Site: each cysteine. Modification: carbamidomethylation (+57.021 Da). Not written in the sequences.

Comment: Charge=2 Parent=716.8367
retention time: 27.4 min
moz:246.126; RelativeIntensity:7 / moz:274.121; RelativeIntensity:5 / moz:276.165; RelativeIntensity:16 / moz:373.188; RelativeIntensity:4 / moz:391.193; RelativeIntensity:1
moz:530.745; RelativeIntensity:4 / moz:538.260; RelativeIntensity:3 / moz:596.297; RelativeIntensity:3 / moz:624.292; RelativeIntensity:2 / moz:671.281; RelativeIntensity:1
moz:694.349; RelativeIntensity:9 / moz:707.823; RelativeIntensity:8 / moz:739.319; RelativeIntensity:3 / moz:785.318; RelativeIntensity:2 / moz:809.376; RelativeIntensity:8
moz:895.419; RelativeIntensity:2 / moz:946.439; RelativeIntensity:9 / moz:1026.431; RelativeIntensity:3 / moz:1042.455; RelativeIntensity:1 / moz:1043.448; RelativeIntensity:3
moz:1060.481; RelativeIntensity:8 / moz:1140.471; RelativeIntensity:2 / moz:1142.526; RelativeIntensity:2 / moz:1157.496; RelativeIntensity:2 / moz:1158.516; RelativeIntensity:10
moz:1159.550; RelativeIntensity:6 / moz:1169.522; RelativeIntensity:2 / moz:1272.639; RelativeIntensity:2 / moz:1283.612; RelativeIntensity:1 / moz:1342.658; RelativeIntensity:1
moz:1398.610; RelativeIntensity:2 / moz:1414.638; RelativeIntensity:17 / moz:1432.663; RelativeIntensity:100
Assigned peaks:
- 246.13: a_2
- 274.12: b_2
- 276.17: y_2
- 373.19: b_3
- 391.19: y_3
- 530.75: y_9 2+
- 538.26: y_4
- 596.30: a_5
- 624.29: b_5
- 694.35: y_6
- 707.82: p-H2O 2+
- 739.32: b_6
- 809.38: y_7
- 895.42: b_8
- 946.44: y_8
- 1042.46: y_9-H2O
- 1043.45: y_9-NH3
- 1060.48: y_9
- 1140.47: b_10-NH3
- 1142.53: y_10-NH3
- 1157.50: b_10
- 1159.55: y_10
- 1272.64: y_11
- 1432.66: p
Interpretation: CLVNHDGVFDTR (secure, 99%)
Modified residues: only the fixed ones | Monoisotopic mass: 1431.6565 Da | Precursor mass error: +1.6 ppm | Bond coverage: 9 of 11 | Source protein: Acylamino-acid-releasing enzyme (CCNA_02065, A0A0H3C9P9) | Location: 576-587 | Species: Caulobacter vibrioides | Precursor neutral mass: 1431.659 Da | Order not shown by the fragments: G7-V8, T11-R12

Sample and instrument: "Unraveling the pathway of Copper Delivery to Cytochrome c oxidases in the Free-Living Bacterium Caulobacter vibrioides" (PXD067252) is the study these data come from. Sampled organism(s): Caulobacter vibrioides NA1000. Recorded for this sample: strain: NA1000; material: whole cells. The digest was prepared with trypsin. For these measurements the instrument was timsTOF Pro.